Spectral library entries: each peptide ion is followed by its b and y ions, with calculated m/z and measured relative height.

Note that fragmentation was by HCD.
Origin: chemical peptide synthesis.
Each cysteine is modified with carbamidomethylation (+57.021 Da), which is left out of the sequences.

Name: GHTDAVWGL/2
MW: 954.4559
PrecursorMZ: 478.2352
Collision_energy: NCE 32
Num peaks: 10
132.102 100 y1
189.123 73 y2
195.088 30 b2
296.135 9 b3
375.203 9 y3
411.162 17 b4
482.199 65 b5
581.268 69 b6
767.347 9 b7
824.369 16 b8

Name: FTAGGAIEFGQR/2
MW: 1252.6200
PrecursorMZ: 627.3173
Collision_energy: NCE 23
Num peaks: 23
175.119 5 y1
249.123 44 b2
303.178 3 y2
320.160 4 b3
360.199 17 y3
377.182 9 b4
434.203 6 b5
467.741 3 y9++
503.259 41 y10++
505.241 16 b6
507.267 29 y4
553.783 18 y11++
618.325 59 b7
636.310 64 y5
747.367 7 b8
749.394 59 y6
820.431 20 y7
877.453 32 y8
894.436 3 b9
934.474 67 y9
1005.511 100 y10
1079.516 2 b11
1106.559 7 y11

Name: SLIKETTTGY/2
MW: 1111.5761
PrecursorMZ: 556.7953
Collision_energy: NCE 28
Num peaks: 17
182.081 94 y1
201.123 51 b2
239.103 100 y2
314.207 9 b3
340.150 19 y3
441.198 6 y4
442.302 3 b4
456.737 3 y8++
542.246 3 y5
571.345 8 b5
671.288 2 y6
672.393 16 b6
773.440 14 b7
799.383 45 y7
874.488 25 b8
912.467 91 y8
931.509 25 b9

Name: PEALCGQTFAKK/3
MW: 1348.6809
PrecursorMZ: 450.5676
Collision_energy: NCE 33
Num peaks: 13
147.113 100 y1
227.103 47 b2
275.208 40 y2
298.140 71 b3
346.245 21 y3
411.224 30 b4
470.239 32 y8++
493.313 35 y4
526.781 20 y9++
562.300 25 y10++
571.254 27 b5
594.361 50 y5
779.441 32 y7

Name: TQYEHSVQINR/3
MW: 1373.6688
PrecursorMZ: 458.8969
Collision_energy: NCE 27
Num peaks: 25
175.119 6 y1
201.627 1 y3++
230.114 34 b2
265.656 1 y4++
289.162 9 y2
315.190 1 y5++
330.143 3 b5++
358.706 1 y6++
373.659 4 b6++
393.177 1 b3
402.246 21 y3
423.193 1 b7++
427.236 59 y7++
491.757 11 y8++
522.219 1 b4
530.305 41 y4
573.289 100 y9++
637.318 10 y10++
659.278 1 b5
716.405 32 y6
746.310 2 b6
845.379 1 b7
853.464 9 y7
973.437 1 b8
982.506 2 y8

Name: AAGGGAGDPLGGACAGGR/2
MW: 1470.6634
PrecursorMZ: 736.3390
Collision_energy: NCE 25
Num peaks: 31
143.081 2 b2
175.119 3 y1
200.103 3 b3
257.124 4 b4
289.162 9 y3
314.146 11 b5
360.199 5 y4
385.183 15 b6
442.204 5 b7
458.227 11 y10++
515.740 3 y11++
520.230 7 y5
544.251 3 y12++
557.231 42 b8
579.770 3 y13++
591.267 5 y6
608.280 7 y14++
636.791 8 y15++
648.288 12 y7
665.302 27 y16++
700.820 8 y17++
705.310 35 y8
767.368 13 b10
818.394 5 y9
824.390 5 b11
881.411 4 b12
915.447 100 y10
1030.474 10 y11
1087.495 31 y12
1158.532 6 y13
1215.553 3 y14

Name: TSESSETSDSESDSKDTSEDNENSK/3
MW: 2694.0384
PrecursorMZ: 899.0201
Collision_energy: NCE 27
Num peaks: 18
189.087 40 b2
318.130 8 b3
348.188 8 y3
405.162 22 b4
591.273 10 y5
677.292 13 y12++
842.843 9 y15++
886.359 20 y16++
887.343 29 b17++
922.375 12 y8
943.872 28 y17++
987.388 45 y18++
1023.423 11 y9
1037.912 97 y19++
1102.433 41 y20++
1145.949 64 y21++
1189.465 100 y22++
1253.987 47 y23++

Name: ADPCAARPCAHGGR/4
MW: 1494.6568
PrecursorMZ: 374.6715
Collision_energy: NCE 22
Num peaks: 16
175.119 1 y1
187.071 11 b2
213.614 1 y4++
232.140 1 y2
289.162 2 y3
351.510 3 y10+++
377.674 1 y7++
404.854 7 y11+++
426.221 1 y4
437.205 100 y12+++
455.725 1 y8++
475.547 5 y13+++
491.243 3 y9++
526.762 17 y10++
606.777 25 y11++
754.341 1 y7

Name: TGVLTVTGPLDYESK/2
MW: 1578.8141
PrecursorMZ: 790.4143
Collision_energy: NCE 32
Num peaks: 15
147.113 7 y1
159.076 23 b2
234.145 16 y2
258.145 90 b3
363.187 8 y3
371.229 12 b4
472.277 8 b5
526.251 29 y4
641.278 16 y5
851.415 34 y7
908.436 72 y8
1009.484 100 y9
1108.552 45 y10
1209.600 53 y11
1322.684 13 y12

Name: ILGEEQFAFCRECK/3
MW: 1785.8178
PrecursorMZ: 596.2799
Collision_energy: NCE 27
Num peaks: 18
147.113 1 y1
227.175 9 b2
284.197 1 b3
307.143 2 y2
450.197 1 y6++
485.715 1 y7++
559.250 2 y8++
592.287 1 y4
623.279 3 y9++
687.800 7 y10++
752.318 5 y5
752.321 5 y11++
780.832 100 y12++
837.374 33 y13++
899.386 3 y6
970.423 3 y7
1117.492 3 y8
1245.550 1 y9

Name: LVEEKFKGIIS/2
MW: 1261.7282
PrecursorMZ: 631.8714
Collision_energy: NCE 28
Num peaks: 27
106.050 3 y1
213.160 100 b2
219.134 45 y2
332.218 1 y3
342.202 19 b3
389.239 2 y4
396.753 1 y7++
437.755 1 b7++
461.274 5 y8++
466.266 3 b8++
471.245 10 b4
517.334 5 y5
522.808 27 b9++
525.795 43 y9++
575.329 33 y10++
579.350 47 b10++
599.340 4 b5
664.403 14 y6
746.408 5 b6
792.498 11 y7
874.503 5 b7
921.540 12 y8
931.525 5 b8
1044.609 27 b9
1050.583 32 y9
1149.651 2 y10
1157.693 1 b10

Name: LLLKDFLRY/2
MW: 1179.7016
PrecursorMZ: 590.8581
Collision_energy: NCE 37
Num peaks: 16
182.081 3 y1
227.175 55 b2
338.182 6 y2
340.259 1 b3
421.232 28 y6++
451.266 7 y3
477.774 12 y7++
500.321 1 b8++
534.316 9 y8++
583.381 2 b5
598.335 59 y4
713.362 100 y5
730.450 1 b6
841.457 83 y6
954.541 80 y7
1067.625 10 y8

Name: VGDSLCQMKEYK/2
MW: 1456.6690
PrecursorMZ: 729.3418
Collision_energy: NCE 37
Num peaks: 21
147.113 86 y1
157.097 45 b2
272.124 43 b3
310.176 100 y2
359.156 20 b4
439.219 35 y3
472.240 11 b5
493.725 16 y7++
550.267 12 y8++
567.314 55 y4
593.783 16 y9++
679.808 13 y11++
698.354 48 y5
760.329 6 b7
826.413 26 y6
891.370 6 b8
986.443 87 y7
1099.527 27 y8
1148.507 8 b10
1186.559 14 y9
1358.608 16 y11